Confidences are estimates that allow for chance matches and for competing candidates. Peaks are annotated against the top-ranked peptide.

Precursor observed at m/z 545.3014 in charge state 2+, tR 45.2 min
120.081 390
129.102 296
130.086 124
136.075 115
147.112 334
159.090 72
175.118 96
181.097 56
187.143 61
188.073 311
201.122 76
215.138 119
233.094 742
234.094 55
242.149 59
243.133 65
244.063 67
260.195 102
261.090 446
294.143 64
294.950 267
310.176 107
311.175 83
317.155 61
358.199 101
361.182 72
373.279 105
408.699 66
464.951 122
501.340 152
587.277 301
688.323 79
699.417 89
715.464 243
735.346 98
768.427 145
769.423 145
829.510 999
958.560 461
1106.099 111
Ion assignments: 147.112 [y1 +K], 260.195 [y2 +I], 373.279 [y3 +L], 501.340 [y4 +Q], 715.464 [y6 +TL], 829.510 [y7 +N], 958.560 [y8 +E], 261.090 [b2 +ME], 129.102 [y1-H2O], 130.086 [y1-NH3], 233.094 [a2], 187.143 [int TL-CO], 215.138 [int TL], 242.149 [int LQ]
Best candidate: MENTLQLIK 0.99
Bond coverage: 7 of 8 | Protein's organism: Homo sapiens | Stretches of unproven order: T4-L5

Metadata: Source species: Homo sapiens. Fragmented by HCD.